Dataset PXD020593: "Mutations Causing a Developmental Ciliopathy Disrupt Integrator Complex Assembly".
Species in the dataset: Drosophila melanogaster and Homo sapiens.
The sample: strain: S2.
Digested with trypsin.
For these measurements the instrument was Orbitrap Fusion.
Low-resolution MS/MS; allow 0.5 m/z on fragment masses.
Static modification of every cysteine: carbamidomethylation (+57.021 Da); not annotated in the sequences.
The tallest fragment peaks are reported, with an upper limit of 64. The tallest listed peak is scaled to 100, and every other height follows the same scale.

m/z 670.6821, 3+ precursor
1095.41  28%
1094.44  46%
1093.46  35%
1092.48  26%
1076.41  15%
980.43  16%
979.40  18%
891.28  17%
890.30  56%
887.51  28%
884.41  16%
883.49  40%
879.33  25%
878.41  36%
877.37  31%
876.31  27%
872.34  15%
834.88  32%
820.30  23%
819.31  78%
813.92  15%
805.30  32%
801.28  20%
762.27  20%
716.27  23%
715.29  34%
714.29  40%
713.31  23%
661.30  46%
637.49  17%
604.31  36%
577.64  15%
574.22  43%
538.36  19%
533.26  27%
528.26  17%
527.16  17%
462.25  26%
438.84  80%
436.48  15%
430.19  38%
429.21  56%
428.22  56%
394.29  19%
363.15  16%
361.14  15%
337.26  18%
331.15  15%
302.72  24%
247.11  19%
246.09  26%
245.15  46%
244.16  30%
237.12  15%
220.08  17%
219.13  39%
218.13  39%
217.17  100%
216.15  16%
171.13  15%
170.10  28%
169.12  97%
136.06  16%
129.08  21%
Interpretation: LMPPPAVAASNAAGTSPTASAK - fairly confident, 90%
Modified residues: none
Chemical formula: C86H144N24O29S
Error: -0.4 ppm
Cleavages seen: 8 of 21
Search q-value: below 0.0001
Observed mass: 2009.024 Da
Peak labels: y6 = 574.22, y7 = 661.30, y7++ = 331.15, y8 = 762.27, y9 = 819.31, y10 = 890.30, y12++ = 538.36, y19++ = 834.88, y20++ = 883.49, b2 = 245.15, y1-H2O = 129.08, y9-H2O = 801.28, y10-H2O = 872.34, a2 = 217.17, y9 M+1 = 820.30, y10 M+1 = 891.28